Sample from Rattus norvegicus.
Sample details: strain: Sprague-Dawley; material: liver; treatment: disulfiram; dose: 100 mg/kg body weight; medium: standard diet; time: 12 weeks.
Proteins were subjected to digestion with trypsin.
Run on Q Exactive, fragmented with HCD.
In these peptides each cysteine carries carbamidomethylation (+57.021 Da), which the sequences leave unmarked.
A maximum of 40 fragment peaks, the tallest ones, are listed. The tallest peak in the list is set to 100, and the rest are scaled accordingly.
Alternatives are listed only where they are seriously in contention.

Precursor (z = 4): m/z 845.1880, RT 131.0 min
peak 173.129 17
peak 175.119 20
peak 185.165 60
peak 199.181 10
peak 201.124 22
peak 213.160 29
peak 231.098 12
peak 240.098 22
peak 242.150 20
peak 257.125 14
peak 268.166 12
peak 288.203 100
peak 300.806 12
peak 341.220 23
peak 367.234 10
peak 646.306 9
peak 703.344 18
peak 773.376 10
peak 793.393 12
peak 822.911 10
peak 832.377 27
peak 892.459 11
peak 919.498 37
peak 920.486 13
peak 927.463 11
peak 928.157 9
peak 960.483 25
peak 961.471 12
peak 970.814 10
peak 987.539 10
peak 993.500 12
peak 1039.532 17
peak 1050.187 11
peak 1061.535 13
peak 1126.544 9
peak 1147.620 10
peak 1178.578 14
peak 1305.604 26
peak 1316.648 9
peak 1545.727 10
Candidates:
1. VLQQETEIDSIHQLVVGATENIKEGNEDIR (confidence 90%)
Modified residues: none | Mass error: +3.5 ppm | Explained intensity: 67% | Source protein: Syntaxin-18 (Stx18, Q68FW4) | Position in protein: 273-302 | Precursor neutral mass: 3376.723 Da | Residues whose order the peaks leave open: V1-L2, Q4-E5, T6-I11, H12-V15, G17-T19, E20-I22, N26-D28
Identified fragments:
- 173.129: int. SI-CO
- 175.119: y1
- 185.165: a2
- 201.124: int. SI
- 213.160: b2
- 231.098: int. ET
- 242.150: int. LQ
- 257.125: int. QQ
- 288.203: y2
- 341.220: b3
- 646.306: y5
- 703.344: y6
- 773.376: y14 2+
- 822.911: y15 2+
- 832.377: y7
- 892.459: b24 3+
- 920.486: y17-NH3 2+
- 927.463: y25 3+
- 960.483: y8
- 1061.535: y19 2+
- 1126.544: b10-NH3
- 1316.648: y11
- 1545.727: y14